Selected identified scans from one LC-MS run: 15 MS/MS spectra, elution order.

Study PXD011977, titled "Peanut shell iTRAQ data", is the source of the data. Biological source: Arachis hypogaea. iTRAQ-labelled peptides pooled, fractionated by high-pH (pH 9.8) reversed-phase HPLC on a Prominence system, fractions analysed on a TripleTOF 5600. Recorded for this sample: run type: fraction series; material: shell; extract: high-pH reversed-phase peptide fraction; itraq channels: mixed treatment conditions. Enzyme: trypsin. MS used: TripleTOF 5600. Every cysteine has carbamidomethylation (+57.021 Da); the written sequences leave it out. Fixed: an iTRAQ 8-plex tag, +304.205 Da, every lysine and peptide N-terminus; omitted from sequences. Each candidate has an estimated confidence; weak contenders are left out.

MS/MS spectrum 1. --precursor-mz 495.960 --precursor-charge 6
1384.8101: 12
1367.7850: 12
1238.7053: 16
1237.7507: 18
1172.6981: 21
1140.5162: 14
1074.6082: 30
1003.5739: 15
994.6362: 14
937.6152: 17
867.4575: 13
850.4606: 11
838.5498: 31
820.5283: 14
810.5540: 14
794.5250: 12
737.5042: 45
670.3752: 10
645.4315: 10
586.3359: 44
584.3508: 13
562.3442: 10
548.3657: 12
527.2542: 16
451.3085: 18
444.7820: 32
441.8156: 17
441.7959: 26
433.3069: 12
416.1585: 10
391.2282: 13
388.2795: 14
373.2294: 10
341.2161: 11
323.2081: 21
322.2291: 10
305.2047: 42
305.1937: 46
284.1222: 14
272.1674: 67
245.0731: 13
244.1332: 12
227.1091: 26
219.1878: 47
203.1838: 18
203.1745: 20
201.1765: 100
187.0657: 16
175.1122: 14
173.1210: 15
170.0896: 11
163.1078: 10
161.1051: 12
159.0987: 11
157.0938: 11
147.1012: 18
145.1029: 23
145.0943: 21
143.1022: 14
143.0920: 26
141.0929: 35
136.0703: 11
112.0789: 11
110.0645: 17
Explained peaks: 451.3085 [y1+ +K], 548.3657 [y2+ +P], 323.2081 [y3++ +P], 444.7820 [y5++ +SR], 1003.5739 [y6+ +D], 1074.6082 [y7+ +A], 586.3359 [y8++ +P], 391.2282 [y8+++], 737.5042 [b1+ +K], 838.5498 [b2+ +T], 937.6152 [b3+ +V], 994.6362 [b4+ +G], 562.3442 [b5++ +E], 1238.7053 [b6+ +D], 820.5283 [b2-H2O+], 810.5540 [a2+], 284.1222 [internal PAD], 527.2542 [internal PADSR]
Best match: KTVGEDEKPADSRPPK
ID confidence: 99%
Close rivals: none
Chemical formula: C102[13C]28H220N34[15N]4O39
Monoisotopic mass: 2969.7221 Da
Bond coverage: 13 of 15
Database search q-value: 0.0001
Neutral mass: 2969.716 Da
Order not fixed by the main ion series: E7-K8, S12-R13

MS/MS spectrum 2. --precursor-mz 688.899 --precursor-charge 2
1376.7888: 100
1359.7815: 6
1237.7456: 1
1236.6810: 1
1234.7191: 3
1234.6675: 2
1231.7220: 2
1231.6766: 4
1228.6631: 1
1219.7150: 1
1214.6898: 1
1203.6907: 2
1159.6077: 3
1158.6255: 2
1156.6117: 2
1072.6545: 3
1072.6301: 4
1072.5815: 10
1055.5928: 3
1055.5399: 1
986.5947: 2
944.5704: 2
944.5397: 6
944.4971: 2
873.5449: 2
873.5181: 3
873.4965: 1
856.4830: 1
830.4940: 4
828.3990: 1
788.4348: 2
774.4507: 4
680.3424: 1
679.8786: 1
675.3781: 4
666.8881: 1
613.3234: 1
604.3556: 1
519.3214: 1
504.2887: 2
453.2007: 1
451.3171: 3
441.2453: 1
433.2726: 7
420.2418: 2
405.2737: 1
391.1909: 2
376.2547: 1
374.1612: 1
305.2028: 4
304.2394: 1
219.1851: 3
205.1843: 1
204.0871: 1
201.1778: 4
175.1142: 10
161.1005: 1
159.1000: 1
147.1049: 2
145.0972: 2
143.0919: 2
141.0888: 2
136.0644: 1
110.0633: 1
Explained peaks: 391.1909 [y3+ +TDR], 504.2887 [y4+ +I], 830.4940 [y7+ +QVV], 944.5397 [y8+ +N], 433.2726 [b1+ +Q], 675.3781 [b3+ +NQ], 774.4507 [b4+ +V], 873.5181 [b5+ +V], 986.5947 [b6+ +I], 374.1612 [y3-NH3+], 856.4830 [b5-NH3+], 405.2737 [a1+], 519.3214 [a2+], 679.8786 [parent-H2O++], 1376.7888 [parent+]
Best match: QNQVVITDR
ID confidence: 90%
Close rivals: none
Chemical formula: C51[13C]7H101N18[15N]O19
Monoisotopic mass: 1375.7726 Da
Bond coverage: 6 of 8
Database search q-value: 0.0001
Neutral mass: 1375.783 Da
Order not fixed by the main ion series: T7-R9

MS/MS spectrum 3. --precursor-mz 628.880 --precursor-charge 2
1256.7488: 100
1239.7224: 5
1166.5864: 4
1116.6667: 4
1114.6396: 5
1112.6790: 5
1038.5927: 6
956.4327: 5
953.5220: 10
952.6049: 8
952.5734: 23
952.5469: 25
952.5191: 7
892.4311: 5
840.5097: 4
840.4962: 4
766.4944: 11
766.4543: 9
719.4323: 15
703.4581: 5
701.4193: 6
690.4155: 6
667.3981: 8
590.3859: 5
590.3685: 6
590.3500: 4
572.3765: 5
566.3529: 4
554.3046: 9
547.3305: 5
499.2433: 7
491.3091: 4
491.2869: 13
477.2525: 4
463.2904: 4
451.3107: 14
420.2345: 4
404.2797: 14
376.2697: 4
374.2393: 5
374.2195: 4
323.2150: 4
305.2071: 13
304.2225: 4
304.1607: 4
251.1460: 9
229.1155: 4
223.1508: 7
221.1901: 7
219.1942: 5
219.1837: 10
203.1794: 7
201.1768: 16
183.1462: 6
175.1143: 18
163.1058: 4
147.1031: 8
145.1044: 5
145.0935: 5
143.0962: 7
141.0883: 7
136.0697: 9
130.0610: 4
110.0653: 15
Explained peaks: 304.1607 [y2+ +ER], 554.3046 [y4+ +HI], 667.3981 [y5+ +I], 766.4543 [y6+ +V], 491.2869 [b1+ +W], 590.3685 [b2+ +V], 703.4581 [b3+ +I], 840.5097 [b4+ +H], 463.2904 [a1+], 1256.7488 [parent+]
Best match: WVIHIER
ID confidence: 90%
Close rivals: none
Chemical formula: C52[13C]7H93N16[15N]O13
Monoisotopic mass: 1255.7344 Da
Bond coverage: 5 of 6
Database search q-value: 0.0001
Neutral mass: 1255.745 Da
Order not fixed by the main ion series: E6-R7

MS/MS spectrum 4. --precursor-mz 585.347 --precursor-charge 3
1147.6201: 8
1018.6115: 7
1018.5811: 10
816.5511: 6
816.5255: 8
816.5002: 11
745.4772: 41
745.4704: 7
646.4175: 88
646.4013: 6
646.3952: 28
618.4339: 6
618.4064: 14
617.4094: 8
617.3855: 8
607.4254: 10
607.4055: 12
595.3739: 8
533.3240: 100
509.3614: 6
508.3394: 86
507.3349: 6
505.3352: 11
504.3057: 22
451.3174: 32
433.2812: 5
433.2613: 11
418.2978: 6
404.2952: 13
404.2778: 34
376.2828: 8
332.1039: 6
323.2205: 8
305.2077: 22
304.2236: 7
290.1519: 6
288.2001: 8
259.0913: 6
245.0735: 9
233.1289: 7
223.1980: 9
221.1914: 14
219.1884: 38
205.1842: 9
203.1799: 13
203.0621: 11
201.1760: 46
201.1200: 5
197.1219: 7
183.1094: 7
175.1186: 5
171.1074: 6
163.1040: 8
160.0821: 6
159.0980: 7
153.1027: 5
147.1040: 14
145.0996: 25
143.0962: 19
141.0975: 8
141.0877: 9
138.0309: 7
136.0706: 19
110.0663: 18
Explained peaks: 451.3174 [y1+ +K], 508.3394 [y2+ +G], 607.4055 [y3+ +V], 404.2778 [b1+ +V], 533.3240 [b2+ +E], 646.4013 [b3+ +L], 745.4772 [b4+ +V], 816.5255 [b5+ +A], 1018.5811 [b7+ +SD], 1147.6201 [b8+ +E], 376.2828 [a1+], 505.3352 [a2+], 618.4064 [a3+]
Best match: VELVASDEVGK
ID confidence: 99%
Close rivals: none
Chemical formula: C63[13C]14H132N18[15N]2O25
Monoisotopic mass: 1753.0083 Da
Bond coverage: 9 of 10
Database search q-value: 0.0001
Neutral mass: 1753.019 Da
Order not fixed by the main ion series: S6-D7

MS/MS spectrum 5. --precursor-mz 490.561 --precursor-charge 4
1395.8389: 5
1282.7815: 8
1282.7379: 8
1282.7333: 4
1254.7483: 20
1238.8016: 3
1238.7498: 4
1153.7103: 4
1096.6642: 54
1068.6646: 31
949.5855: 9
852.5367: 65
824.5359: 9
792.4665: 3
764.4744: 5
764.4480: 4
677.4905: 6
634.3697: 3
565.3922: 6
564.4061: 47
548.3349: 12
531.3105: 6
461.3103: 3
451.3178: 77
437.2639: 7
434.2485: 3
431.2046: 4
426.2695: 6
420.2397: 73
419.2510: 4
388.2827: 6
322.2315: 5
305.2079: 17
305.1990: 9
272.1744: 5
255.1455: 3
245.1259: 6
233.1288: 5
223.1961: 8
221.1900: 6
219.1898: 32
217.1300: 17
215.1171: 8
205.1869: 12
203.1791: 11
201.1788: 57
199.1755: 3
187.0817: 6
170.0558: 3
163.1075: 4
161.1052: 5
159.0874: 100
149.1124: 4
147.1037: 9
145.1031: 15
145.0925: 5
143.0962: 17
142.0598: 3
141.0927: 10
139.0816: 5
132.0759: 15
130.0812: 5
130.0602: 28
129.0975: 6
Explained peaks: 451.3178 [y1+ +K], 564.4061 [y2+ +I], 677.4905 [y3+ +I], 420.2397 [b1+ +D], 852.5367 [b2+ +K], 949.5855 [b3+ +P], 1096.6642 [b4+ +F], 1282.7379 [b5+ +W], 1395.8389 [b6+ +I], 824.5359 [a2+], 1068.6646 [a4+], 1254.7483 [a5+], 431.2046 [internal PFW]
Best match: DKPFWIIK
ID confidence: 99%
Close rivals: none
Chemical formula: C74[13C]21H151N20[15N]3O20
Monoisotopic mass: 1958.2121 Da
Bond coverage: 7 of 7
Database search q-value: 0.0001
Neutral mass: 1958.215 Da
Order not fixed by the main ion series: none

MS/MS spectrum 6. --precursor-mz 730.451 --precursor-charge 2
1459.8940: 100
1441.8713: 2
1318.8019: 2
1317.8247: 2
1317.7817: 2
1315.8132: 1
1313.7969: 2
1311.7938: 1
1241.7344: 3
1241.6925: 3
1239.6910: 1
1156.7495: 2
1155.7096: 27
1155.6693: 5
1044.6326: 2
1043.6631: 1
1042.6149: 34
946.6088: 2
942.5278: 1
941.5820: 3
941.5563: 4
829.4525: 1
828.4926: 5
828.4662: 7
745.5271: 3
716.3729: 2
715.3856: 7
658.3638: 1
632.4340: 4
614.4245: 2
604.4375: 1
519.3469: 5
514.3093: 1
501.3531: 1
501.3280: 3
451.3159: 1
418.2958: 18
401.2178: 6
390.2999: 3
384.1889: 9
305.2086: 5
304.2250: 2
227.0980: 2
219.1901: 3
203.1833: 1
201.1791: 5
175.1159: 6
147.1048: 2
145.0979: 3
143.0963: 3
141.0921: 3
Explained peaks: 175.1159 [y1+ +R], 401.2178 [y3+ +PE], 514.3093 [y4+ +I], 658.3638 [y6+ +GS], 715.3856 [y7+ +G], 828.4662 [y8+ +I], 941.5563 [y9+ +I], 1042.6149 [y10+ +T], 418.2958 [b1+ +I], 519.3469 [b2+ +T], 632.4340 [b3+ +I], 745.5271 [b4+ +I], 946.6088 [b7+ +GGS], 1156.7495 [b9+ +IP], 384.1889 [y3-NH3+], 501.3280 [b2-H2O+], 614.4245 [b3-H2O+], 390.2999 [a1+], 604.4375 [a3+], 1459.8940 [parent+]
Best match: ITIIGGSIPER
ID confidence: 99%
Close rivals: none
Chemical formula: C58[13C]7H114N17[15N]O19
Monoisotopic mass: 1458.8713 Da
Bond coverage: 9 of 10
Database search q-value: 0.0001
Neutral mass: 1458.887 Da
Order not fixed by the main ion series: G6-S7

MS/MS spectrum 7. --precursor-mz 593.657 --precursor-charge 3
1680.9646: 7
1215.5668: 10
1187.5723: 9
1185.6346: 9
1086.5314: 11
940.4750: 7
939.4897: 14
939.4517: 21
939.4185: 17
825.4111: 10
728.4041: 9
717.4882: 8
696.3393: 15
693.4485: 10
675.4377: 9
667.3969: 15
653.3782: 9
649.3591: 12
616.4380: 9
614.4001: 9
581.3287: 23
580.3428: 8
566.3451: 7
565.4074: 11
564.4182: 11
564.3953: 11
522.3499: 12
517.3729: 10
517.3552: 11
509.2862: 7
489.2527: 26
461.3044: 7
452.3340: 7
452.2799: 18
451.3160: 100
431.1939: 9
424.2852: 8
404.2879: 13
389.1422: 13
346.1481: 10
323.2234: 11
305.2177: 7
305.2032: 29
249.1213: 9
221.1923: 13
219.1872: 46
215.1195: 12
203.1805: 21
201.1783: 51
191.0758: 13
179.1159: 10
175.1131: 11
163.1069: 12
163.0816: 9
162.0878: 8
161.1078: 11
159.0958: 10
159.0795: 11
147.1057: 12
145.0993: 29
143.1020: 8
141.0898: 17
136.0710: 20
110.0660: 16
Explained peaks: 451.3160 [y1+ +K], 564.3953 [y2+ +L], 693.4485 [y3+ +E], 452.2799 [b1+ +F], 581.3287 [b2+ +E], 696.3393 [b3+ +D], 939.4517 [b5+ +EN], 1215.5668 [b7+ +FE], 675.4377 [y3-H2O+], 424.2852 [a1+]
Best match: FEDENFELK
ID confidence: 99%
Close rivals: none
Chemical formula: C67[13C]14H123N17[15N]2O25
Monoisotopic mass: 1777.9348 Da
Bond coverage: 7 of 8
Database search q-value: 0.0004
Neutral mass: 1777.949 Da
Order not fixed by the main ion series: E4-N5

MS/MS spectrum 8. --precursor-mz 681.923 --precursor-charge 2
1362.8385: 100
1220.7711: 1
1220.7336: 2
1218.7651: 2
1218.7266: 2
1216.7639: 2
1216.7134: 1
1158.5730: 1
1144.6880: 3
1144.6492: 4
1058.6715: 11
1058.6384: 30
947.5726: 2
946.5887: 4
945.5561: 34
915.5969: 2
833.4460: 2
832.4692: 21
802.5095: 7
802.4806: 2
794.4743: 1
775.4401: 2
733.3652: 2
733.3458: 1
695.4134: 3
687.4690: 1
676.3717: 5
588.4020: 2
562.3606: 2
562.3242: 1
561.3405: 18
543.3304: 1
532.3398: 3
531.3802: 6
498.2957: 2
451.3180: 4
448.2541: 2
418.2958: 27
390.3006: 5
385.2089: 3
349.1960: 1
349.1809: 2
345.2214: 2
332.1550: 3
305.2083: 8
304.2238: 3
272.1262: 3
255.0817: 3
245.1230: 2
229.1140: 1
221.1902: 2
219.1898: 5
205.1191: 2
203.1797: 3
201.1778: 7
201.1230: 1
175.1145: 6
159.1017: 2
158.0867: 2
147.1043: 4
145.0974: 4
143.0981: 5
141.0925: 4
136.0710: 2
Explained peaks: 349.1809 [y3+ +SSR], 448.2541 [y4+ +V], 561.3405 [y5+ +L], 676.3717 [y6+ +D], 775.4401 [y7+ +V], 832.4692 [y8+ +G], 945.5561 [y9+ +I], 418.2958 [b1+ +I], 531.3802 [b2+ +I], 588.4020 [b3+ +G], 687.4690 [b4+ +V], 802.5095 [b5+ +D], 915.5969 [b6+ +L], 245.1230 [y2-NH3+], 332.1550 [y3-NH3+], 543.3304 [y5-H2O+], 390.3006 [a1+], 1362.8385 [parent+], 272.1262 [internal GVD], 385.2089 [internal IGVD]
Best match: IIGVDLVSSR
ID confidence: 99%
Close rivals: none
Chemical formula: C53[13C]7H107N16[15N]O18
Monoisotopic mass: 1361.8185 Da
Bond coverage: 7 of 9
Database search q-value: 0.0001
Neutral mass: 1361.831 Da
Order not fixed by the main ion series: S8-R10

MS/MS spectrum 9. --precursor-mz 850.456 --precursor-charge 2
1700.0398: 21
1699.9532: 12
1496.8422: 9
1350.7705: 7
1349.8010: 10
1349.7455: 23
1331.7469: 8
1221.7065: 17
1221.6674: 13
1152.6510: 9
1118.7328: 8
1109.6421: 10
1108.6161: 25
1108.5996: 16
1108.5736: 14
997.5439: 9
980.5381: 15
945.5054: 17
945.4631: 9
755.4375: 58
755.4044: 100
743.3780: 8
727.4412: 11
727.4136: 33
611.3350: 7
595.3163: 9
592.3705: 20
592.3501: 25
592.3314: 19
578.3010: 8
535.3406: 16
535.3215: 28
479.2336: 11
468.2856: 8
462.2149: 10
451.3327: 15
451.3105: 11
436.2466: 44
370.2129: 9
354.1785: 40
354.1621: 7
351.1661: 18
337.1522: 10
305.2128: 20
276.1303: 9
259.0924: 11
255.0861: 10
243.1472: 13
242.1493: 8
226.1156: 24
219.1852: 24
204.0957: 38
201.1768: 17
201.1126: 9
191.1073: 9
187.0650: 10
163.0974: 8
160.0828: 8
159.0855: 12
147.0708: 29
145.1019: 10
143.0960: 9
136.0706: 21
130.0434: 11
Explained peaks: 204.0957 [y2+ +GQ], 351.1661 [y3+ +F], 479.2336 [y4+ +Q], 945.4631 [y8+], 436.2466 [b1+ +M], 535.3215 [b2+ +V], 592.3501 [b3+ +G], 755.4044 [b4+ +Y], 1108.5736 [b7+ +PQQ], 1221.6674 [b8+ +L], 1349.7455 [b9+ +Q], 727.4136 [a4+], 354.1785 [internal PQQ], 595.3163 [internal PQQLQ], 305.2128 [intact tag]
Best match: MVGYPQQLQFGQ
ID confidence: 99%
Close rivals: none
Chemical formula: C70[13C]7H118N19[15N]O21S
Monoisotopic mass: 1698.8706 Da
Bond coverage: 8 of 11
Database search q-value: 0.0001
Neutral mass: 1698.897 Da
Order not fixed by the main ion series: P5-Q7, G11-Q12

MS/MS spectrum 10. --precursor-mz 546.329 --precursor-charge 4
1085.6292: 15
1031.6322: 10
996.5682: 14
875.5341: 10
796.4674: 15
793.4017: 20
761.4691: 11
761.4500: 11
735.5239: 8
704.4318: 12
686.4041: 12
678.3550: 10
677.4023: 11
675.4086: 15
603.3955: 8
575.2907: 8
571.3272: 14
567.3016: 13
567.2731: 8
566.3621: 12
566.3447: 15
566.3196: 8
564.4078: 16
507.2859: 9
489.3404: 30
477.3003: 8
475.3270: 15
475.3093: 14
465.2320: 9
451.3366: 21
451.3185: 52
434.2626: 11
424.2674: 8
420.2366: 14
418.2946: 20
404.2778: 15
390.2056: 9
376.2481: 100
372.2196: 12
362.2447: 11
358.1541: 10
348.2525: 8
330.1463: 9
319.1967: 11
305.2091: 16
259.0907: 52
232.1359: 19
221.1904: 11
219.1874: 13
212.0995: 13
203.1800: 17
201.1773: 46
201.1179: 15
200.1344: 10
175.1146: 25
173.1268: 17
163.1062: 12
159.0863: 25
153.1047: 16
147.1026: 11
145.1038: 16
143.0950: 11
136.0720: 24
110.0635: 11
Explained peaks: 451.3185 [y1+ +K], 566.3447 [y2+ +D], 796.4674 [y4+ +VM], 376.2481 [b1+ +A], 475.3270 [b2+ +V], 704.4318 [b4+ +QT], 761.4500 [b5+ +G], 686.4041 [b4-H2O+], 1085.6292 [b9-H2O+], 348.2525 [a1+]
Best match: AVQTGLGTAAVIVMDK
ID confidence: 90%
Close rivals: none
Chemical formula: C82[13C]14H168N24[15N]2O28S
Monoisotopic mass: 2181.2652 Da
Bond coverage: 7 of 15
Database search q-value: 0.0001
Neutral mass: 2181.287 Da
Order not fixed by the main ion series: Q3-T4, L6-I12, V13-M14

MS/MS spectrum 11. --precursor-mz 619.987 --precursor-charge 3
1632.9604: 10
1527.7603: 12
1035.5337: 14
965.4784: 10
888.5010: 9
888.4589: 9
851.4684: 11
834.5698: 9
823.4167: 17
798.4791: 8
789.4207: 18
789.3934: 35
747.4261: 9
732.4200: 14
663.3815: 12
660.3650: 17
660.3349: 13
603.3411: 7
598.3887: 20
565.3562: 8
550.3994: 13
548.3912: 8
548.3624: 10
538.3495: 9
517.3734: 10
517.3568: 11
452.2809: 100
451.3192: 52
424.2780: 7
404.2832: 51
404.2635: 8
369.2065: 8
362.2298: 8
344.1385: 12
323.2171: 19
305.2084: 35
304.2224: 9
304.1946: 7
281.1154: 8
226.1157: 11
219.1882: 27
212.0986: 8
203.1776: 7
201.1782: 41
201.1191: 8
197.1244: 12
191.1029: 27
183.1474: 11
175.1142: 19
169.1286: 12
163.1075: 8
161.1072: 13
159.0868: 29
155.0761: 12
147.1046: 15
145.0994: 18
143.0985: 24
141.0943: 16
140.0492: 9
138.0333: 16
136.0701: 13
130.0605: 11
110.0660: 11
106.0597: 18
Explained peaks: 660.3349 [y5+], 789.3934 [y6+ +E], 888.4589 [y7+ +V], 1035.5337 [y8+ +F], 452.2809 [b1+ +F], 663.3815 [b4+ +PGG], 823.4167 [b5+ +C], 424.2780 [a1+]
Best match: FPGGCFVEGEWLR
ID confidence: 99%
Close rivals: none
Chemical formula: C79[13C]7H124N21[15N]O22S
Monoisotopic mass: 1856.9186 Da
Bond coverage: 6 of 12
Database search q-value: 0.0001
Neutral mass: 1856.939 Da
Order not fixed by the main ion series: P2-G4, G9-R13

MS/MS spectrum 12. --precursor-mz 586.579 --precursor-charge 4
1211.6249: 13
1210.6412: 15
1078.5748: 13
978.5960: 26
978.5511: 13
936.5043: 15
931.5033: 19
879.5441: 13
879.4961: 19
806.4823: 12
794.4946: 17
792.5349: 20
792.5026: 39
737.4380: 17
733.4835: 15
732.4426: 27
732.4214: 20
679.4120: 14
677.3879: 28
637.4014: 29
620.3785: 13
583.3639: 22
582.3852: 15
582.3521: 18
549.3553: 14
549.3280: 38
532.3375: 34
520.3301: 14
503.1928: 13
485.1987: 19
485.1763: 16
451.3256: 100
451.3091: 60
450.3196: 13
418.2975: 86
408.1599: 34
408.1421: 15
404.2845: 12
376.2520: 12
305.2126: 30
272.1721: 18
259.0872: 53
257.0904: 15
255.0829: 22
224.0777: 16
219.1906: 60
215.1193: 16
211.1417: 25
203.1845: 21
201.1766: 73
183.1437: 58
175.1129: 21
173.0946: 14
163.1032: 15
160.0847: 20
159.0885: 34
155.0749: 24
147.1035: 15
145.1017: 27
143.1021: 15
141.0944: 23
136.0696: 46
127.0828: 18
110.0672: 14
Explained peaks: 451.3256 [y1+ +K], 582.3521 [y2+ +M], 792.5026 [y4+ +PI], 418.2975 [b1+ +L], 549.3280 [b2+ +M], 677.3879 [b3+ +Q], 305.2126 [intact tag]
Best match: LMQEEAFGPIMPIMK
ID confidence: 90%
Close rivals: none
Chemical formula: C92[13C]14H175N23[15N]2O27S3
Monoisotopic mass: 2342.2662 Da
Bond coverage: 6 of 14
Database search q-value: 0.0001
Neutral mass: 2342.287 Da
Order not fixed by the main ion series: E4-M11, P12-I13

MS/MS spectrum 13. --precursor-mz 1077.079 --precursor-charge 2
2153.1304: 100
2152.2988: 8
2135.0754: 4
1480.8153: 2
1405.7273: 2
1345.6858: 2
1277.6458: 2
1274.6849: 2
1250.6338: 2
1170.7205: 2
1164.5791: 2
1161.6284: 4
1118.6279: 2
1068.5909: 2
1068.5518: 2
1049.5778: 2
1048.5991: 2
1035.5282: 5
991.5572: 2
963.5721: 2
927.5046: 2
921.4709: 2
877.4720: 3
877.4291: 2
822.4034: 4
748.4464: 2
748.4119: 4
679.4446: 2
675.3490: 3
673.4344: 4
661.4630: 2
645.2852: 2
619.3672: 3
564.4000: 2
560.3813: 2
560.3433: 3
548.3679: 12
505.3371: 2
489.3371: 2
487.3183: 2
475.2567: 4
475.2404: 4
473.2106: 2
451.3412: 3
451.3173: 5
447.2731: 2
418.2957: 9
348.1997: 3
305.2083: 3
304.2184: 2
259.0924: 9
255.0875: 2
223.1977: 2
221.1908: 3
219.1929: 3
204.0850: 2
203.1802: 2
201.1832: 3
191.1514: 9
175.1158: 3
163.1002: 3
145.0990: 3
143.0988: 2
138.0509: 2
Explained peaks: 175.1158 [y1+ +R], 475.2404 [y3+ +WN], 822.4034 [y6+ +FAE], 921.4709 [y7+ +V], 418.2957 [b1+ +L], 505.3371 [b2+ +S], 619.3672 [b3+ +N], 748.4119 [b4+ +E], 877.4720 [b5+ +E], 487.3183 [b2-H2O+], 1068.5518 [parent-NH3++]
Best match: LSNEELQNVFAEWNR
ID confidence: 90%
Close rivals: none
Chemical formula: C88[13C]7H145N26[15N]O30
Monoisotopic mass: 2152.0856 Da
Bond coverage: 9 of 14
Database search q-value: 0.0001
Neutral mass: 2152.143 Da
Order not fixed by the main ion series: L6-N8, F10-E12, W13-N14

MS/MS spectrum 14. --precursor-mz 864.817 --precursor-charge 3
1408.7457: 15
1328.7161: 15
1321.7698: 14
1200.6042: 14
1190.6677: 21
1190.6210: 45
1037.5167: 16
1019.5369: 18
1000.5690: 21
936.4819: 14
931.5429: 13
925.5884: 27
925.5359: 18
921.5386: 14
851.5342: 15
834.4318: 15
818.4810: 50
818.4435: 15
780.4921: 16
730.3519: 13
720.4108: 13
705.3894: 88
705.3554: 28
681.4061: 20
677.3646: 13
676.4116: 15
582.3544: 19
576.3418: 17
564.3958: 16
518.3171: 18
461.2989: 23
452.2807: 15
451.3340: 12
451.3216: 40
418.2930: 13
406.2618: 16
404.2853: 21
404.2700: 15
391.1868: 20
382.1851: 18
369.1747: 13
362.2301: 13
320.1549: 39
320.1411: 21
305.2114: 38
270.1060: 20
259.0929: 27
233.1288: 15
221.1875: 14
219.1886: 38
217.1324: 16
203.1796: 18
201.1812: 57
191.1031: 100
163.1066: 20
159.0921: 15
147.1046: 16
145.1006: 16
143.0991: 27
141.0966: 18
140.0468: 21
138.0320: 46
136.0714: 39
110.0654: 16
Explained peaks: 451.3216 [y1+ +K], 564.3958 [y2+ +L], 780.4921 [y4+ +SE], 851.5342 [y5+ +A], 406.2618 [b1+ +T], 720.4108 [b3+ +QW], 834.4318 [b4+ +N], 676.4116 [y3-NH3+], 159.0921 [imm(W)]
Best match: TQWNTTYQMLVAASELK
ID confidence: 90%
Close rivals: none
Chemical formula: C102[13C]14H186N28[15N]2O34S
Monoisotopic mass: 2591.3879 Da
Bond coverage: 7 of 16
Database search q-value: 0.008
Neutral mass: 2591.429 Da
Order not fixed by the main ion series: Q2-W3, T5-A12, S14-E15

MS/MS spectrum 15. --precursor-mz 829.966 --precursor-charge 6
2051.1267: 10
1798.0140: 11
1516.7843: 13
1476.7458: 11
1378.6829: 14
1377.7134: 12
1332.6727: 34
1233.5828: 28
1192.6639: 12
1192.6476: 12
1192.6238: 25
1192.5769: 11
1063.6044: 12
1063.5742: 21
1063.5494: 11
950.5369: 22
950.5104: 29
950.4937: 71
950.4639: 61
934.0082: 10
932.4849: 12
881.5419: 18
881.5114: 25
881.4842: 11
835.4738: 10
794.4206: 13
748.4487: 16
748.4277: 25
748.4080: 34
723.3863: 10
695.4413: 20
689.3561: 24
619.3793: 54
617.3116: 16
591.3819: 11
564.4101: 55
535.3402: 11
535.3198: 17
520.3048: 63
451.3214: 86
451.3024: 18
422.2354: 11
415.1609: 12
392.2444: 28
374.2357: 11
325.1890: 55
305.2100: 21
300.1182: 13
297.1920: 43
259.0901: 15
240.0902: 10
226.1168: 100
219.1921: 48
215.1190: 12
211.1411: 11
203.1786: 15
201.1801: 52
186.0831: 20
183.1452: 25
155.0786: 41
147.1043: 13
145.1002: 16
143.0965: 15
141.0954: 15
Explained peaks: 451.3214 [y1+ +K], 564.4101 [y2+ +I], 695.4413 [y3+ +M], 881.5114 [y5+ +DA], 392.2444 [b1+ +S], 520.3048 [b2+ +Q], 619.3793 [b3+ +V], 748.4080 [b4+ +E], 950.4639 [b6+ +SD], 1063.5494 [b7+ +L], 1192.5769 [b8+ +E], 1476.7458 [b11+ +QGV], 591.3819 [a3+], 226.1168 [internal PGA], 300.1182 [internal PSD], 325.1890 [internal VPGA], 535.3198 [internal PGAVPI], 305.2100 [intact tag]
Best match: SQVESDLEQGVPGAVPIPSDDAGKEEVIAALVANVDAMIK
ID confidence: 90%
Close rivals: none
Chemical formula: C196[13C]21H361N54[15N]3O72S
Monoisotopic mass: 4973.6675 Da
Bond coverage: 12 of 39
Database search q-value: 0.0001
Neutral mass: 4973.752 Da
Order not fixed by the main ion series: S5-D6, Q9-V11, P12-V35, D36-A37